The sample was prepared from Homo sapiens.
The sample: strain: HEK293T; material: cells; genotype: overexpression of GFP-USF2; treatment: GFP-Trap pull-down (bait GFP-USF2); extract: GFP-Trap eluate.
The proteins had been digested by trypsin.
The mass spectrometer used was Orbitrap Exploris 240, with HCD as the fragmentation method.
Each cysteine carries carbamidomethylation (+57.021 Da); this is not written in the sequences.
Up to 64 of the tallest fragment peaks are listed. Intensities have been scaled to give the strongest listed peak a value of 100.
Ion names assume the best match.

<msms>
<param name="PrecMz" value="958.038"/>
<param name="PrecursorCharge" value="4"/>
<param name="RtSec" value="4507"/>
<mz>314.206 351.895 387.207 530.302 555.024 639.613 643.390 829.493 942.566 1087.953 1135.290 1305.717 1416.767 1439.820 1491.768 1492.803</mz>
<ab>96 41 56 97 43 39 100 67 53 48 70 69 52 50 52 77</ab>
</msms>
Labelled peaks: 530.302 is y4+, 643.390 is y5+ +L, 829.493 is y7+ +SV, 942.566 is y8+ +L, 1305.717 is y11+ +FTD, 1491.768 is y12+ +W, 314.206 is b3+ +SLL, 387.207 is LIC internal
Match: SLLICLLWVLKNADETVLQKWFTDLSVLQLNR (60%)
Observed mass: 3828.123 Da